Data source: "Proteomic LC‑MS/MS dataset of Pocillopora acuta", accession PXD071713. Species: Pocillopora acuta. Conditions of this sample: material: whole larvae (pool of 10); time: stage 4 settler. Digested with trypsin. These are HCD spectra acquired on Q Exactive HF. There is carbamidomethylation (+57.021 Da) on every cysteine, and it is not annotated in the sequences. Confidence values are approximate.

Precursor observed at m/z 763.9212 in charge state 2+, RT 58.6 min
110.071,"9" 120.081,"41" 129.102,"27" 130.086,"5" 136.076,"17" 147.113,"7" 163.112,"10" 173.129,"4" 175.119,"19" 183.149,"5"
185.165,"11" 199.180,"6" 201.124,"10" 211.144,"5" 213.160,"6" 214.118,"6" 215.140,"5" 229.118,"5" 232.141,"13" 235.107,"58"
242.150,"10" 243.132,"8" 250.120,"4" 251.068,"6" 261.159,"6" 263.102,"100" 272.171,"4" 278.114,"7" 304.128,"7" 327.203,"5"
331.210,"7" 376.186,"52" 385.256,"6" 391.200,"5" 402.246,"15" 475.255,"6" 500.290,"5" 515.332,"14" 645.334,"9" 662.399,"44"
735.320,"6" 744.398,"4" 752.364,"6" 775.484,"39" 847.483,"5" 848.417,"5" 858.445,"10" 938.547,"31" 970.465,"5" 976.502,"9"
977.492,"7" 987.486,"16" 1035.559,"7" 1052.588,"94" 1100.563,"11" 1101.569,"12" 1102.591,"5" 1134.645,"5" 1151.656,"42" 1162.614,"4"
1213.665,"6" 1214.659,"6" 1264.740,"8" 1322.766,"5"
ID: DFLVNYIFLAVGR, almost certain
Elemental formula: C74H111N17O18 | Error: -1.0 ppm | Explained intensity: 72% | Backbone bonds with an ion: 11 of 12 | Protein match: RNA helicase (pdam_00003468, A0A3M6V4L8) | Position in protein: 403-415 | Neutral mass: 1525.828 Da | Stretches of unproven order: D1-F2
Peaks accounted for: 120.081 [F immonium], 136.076 [Y immonium], 175.119 [y1], 185.165 [internal LV-CO], 213.160 [internal LV], 214.118 [internal VN], 232.141 [y2], 235.107 [a2], 250.120 [internal NY-CO], 261.159 [internal FL], 263.102 [b2], 278.114 [internal NY], 327.203 [internal LVN], 331.210 [y3], 376.186 [b3], 391.200 [internal NYI], 402.246 [y4], 475.255 [b4], 515.332 [y5], 662.399 [y6], 752.364 [b6], 775.484 [y7], 848.417 [b7-NH3], 938.547 [y8], 1035.559 [y9-NH3], 1052.588 [y9], 1151.656 [y10], 1264.740 [y11]
Probably co-isolated: FDVNTSAIQVLIENVQNLDR/3 at m/z 763.40, with 645.334 [y5], 744.398 [y6], 858.445 [y7], 987.486 [y8], 1100.563 [y9]